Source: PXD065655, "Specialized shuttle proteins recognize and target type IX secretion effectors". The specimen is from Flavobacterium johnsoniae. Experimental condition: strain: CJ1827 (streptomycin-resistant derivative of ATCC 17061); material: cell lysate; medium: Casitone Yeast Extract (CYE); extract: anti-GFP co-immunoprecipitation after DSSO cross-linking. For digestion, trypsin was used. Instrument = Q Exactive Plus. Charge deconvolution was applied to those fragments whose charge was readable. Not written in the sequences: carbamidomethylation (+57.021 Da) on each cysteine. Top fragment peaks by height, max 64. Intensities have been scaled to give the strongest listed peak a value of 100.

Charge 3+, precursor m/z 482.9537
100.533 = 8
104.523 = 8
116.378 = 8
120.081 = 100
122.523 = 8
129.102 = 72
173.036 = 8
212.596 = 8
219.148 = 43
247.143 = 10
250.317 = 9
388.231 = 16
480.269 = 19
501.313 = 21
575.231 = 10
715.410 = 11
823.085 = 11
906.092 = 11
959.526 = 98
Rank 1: FVLKPFDVINVR - 90%
Calculated monoisotopic mass: 1445.8395 Da | Error: -0.1 ppm | Explained intensity: 66% | Bond coverage: 5 of 11 | Protein: Polysaccharide export protein (Fjoh_0353, A5FN31) | Position in protein: 569-580 | Taxon: Flavobacterium johnsoniae | Observed mass: 1445.839 Da | Peptide ends: one end was not made by the enzyme
Marked peaks: {"120.081": "immonium F", "219.148": "a2+", "247.143": "b2+", "388.231": "y3+", "480.269": "y8++", "501.313": "y4+", "715.410": "y6+", "959.526": "y8+"}